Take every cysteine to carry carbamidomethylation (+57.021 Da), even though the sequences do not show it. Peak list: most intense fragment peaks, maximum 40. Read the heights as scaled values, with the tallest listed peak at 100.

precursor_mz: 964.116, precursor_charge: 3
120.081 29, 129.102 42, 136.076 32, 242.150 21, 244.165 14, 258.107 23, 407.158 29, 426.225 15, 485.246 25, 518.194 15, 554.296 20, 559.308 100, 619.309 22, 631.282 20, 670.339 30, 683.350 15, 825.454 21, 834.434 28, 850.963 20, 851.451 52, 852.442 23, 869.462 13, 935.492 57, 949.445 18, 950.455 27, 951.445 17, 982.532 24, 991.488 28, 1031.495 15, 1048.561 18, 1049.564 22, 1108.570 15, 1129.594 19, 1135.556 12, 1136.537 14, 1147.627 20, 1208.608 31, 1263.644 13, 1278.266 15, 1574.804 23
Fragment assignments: y_5 = 559.308 | y_7 +FQ = 834.434 | y_8 +T = 935.492 | y_9 +I = 1048.561 | y_10 +C = 1208.608 | b_3 +AGE = 258.107 | b_5 +ME = 518.194 | b_6 +L = 631.282 | y_1-H2O = 129.102 | y_6-NH3 = 670.339 | immonium F = 120.081 | immonium Y = 136.076 | y_9 iso1 = 1049.564
Peptide matches:
1. AGEMELKPFNGEDYTCITFQPDLSK | 90%
Chemical formula: C127H192N30O43S2; Theoretical neutral mass: 2889.3201 Da; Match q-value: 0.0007; Source protein: DNA topoisomerase 2-alpha (TOP2A, P11388); Location: 201-225; Species: Homo sapiens; Observed mass: 2889.326 Da

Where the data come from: In terms of species, the sample is from Homo sapiens. The protease used was trypsin. Note that the data were acquired on Orbitrap Fusion with HCD fragmentation.